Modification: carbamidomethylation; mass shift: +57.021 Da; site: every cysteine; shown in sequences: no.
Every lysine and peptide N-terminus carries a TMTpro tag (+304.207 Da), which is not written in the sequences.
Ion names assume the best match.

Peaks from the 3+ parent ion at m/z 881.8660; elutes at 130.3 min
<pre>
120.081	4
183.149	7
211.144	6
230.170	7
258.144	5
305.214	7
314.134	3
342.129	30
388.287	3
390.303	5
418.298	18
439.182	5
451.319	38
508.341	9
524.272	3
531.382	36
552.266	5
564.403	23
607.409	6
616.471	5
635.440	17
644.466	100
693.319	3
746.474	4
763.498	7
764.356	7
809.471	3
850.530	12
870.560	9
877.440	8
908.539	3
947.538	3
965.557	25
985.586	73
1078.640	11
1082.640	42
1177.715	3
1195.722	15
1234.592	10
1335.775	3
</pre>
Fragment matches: 451.319 (y1 +K), 564.403 (y2 +L), 635.440 (y3 +A), 763.498 (y4 +Q), 850.530 (y5 +S), 965.557 (y6 +N(+0.98)), 1078.640 (y7 +L), 1335.775 (y10 +SGL), 418.298 (b1 +L), 531.382 (b2 +L), 644.466 (b3 +L), 870.560 (b5 +PE), 985.586 (b6 +D), 1082.640 (b7 +P), 1195.722 (b8 +L), 746.474 (y4-NH3), 947.538 (y6-H2O), 1177.715 (b8-H2O), 390.303 (a1), 616.471 (a3), 183.149 (int. LP-CO), 211.144 (int. LP), 258.144 (int. ISG), 342.129 (int. PED), 439.182 (int. PEDP), 552.266 (int. PEDPL), 305.214 (tag ion)
What it could be:
- LLLPEDPLISGLLN(+0.98)SQALK [0.99]
Modifications: deamidation on N14
Formula: C109[13C]14H209N23[15N]4O35
Cleavages seen: 15 of 18
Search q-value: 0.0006
Protein: Fatty acid synthase (Fasn, P19096)
Position in protein: 1202-1220
Organism: Mus musculus
Stretches of unproven order: P4-E5, S10-L12

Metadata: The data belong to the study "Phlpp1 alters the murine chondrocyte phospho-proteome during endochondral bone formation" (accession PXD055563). The sample originates from Mus musculus. The sample: material: chondrocytes; extract: total protein (unenriched); fraction: 01. The proteins were cleaved with trypsin. Instrument = Orbitrap Fusion Lumos.